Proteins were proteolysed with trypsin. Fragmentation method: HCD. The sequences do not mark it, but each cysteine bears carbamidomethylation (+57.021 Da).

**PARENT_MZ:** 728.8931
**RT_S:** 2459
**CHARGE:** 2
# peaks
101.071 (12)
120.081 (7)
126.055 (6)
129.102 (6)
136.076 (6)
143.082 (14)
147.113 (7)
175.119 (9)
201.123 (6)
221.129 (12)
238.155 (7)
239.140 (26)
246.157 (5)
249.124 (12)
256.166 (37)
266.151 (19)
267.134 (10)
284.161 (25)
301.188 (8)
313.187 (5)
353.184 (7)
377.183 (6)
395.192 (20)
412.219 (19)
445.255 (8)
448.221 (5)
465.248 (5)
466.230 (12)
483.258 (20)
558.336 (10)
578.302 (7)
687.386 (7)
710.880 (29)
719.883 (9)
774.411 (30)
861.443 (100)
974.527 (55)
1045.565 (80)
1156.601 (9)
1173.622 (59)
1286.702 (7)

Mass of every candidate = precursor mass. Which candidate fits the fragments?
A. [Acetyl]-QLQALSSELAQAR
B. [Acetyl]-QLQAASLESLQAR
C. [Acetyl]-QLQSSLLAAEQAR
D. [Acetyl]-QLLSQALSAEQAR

Answer: A

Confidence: almost certain, 99%
Annotation:
y1+: 175.12
y2+: 246.16
y4+: 445.26
y5+: 558.34
y6+: 687.39
y7+: 774.41
y8+: 861.44
y9+: 974.53
y10+: 1045.57
y11+: 1173.62
y12+: 1286.70
b2+: 284.16
b3+: 412.22
b4+: 483.26
y11-NH3+: 1156.60
b2-H2O+: 266.15
b2-NH3+: 267.13
b3-NH3+: 395.19
b4-H2O+: 465.25
b4-NH3+: 466.23
a1+: 143.08
a2+: 256.17
p-H2O++: 719.88
internal LS: 201.12
internal LQA: 313.19
imm Q: 101.07